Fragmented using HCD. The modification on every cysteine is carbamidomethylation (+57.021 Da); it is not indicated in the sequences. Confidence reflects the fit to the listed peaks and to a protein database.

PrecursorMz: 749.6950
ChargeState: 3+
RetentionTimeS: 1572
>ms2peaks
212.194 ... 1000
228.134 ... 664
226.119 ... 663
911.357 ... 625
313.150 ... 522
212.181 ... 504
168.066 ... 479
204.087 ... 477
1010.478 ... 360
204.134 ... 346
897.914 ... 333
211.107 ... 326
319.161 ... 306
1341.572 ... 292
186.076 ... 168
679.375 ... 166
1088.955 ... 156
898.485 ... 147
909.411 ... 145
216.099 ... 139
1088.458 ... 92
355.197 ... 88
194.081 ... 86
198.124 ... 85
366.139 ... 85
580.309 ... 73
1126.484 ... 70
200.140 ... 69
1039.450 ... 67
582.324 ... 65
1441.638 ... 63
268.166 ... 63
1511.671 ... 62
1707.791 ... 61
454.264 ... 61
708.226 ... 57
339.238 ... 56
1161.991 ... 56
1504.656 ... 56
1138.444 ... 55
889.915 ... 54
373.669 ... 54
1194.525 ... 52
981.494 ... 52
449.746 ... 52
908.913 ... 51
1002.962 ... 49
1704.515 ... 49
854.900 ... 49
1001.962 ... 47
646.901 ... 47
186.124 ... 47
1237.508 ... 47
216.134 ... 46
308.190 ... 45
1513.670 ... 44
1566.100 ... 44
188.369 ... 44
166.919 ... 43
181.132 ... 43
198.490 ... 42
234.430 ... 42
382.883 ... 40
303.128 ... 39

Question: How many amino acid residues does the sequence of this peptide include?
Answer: Its length is 21 residues.

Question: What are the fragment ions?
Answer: 204.134 (y2) | 319.161 (y3) | 911.357 (y8) | 1039.450 (y9) | 1126.484 (y10) | 1341.572 (y12) | 1511.671 (y14) | 1707.791 (y16) | 897.914 (y17++) | 1010.478 (y19++) | 228.134 (b2) | 186.124 (y2-H2O) | 1237.508 (y11-NH3) | 1001.962 (y19-NH3++) | 211.107 (b2-NH3) | 200.140 (a2) | 268.166 (internal PVA) | 303.128 (internal SQS) | 313.150 (internal PQS) | 355.197 (internal SPVA) | 454.264 (internal PVAVS) | 580.309 (internal PQSPVA) | 582.324 (internal PVAVSQ) | 708.226 (internal PGCYDN(deam))

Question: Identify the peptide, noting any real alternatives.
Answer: VQPQSPVAVSQSKPGCYDN(deam)GK
Match confidence: almost certain

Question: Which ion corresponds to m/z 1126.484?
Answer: What appears at m/z 1126.484 is y10, namely the last 10 residues (SKPGCYDNGK), charge 1+.

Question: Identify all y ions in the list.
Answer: y2, y3, y8, y9, y10, y12, y14, y16, y17 and y19.

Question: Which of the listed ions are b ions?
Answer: b2.

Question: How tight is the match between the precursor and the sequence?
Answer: Calc. m/z 749.6952, error -0.3 ppm.